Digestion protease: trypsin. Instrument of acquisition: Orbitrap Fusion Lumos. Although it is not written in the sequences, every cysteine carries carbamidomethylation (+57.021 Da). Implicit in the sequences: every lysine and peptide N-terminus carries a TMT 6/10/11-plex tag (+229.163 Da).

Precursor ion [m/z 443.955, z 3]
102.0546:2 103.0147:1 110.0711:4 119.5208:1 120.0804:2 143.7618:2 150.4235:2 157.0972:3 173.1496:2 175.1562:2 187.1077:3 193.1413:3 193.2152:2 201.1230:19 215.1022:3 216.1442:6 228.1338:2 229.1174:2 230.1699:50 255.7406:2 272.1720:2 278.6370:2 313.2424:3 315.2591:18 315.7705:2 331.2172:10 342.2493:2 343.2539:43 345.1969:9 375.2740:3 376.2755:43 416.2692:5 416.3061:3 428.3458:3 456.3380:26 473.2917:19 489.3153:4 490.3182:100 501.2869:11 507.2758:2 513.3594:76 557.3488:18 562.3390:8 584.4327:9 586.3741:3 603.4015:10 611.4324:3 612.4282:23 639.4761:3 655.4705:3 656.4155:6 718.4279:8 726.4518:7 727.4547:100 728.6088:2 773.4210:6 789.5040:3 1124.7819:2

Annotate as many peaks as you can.
376.28 = y1 +K, 490.32 = y2 +N, 603.40 = y3 +I, 718.43 = y4 +D, 343.25 = b1 +I, 456.34 = b2 +I, 513.36 = b3 +G, 612.43 = b4 +V, 727.45 = b5 +D, 473.29 = y2-NH3, 586.37 = y3-NH3, 315.26 = a1, 428.35 = a2, 584.43 = a4, 157.10 = internal GV, 187.11 = internal VD-CO, 201.12 = internal DI-CO, 215.10 = internal VD, 228.13 = internal IN, 229.12 = internal DI, 230.17 = whole tag

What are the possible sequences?
IIGVDINK
Reliability: 99%

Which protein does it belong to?
alcohol dehydrogenase (ADH1C, A0ABI7ZWV5), residues 220 to 227; number of other genes with the same peptide: 1.

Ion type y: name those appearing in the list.
y1, y2, y3 and y4.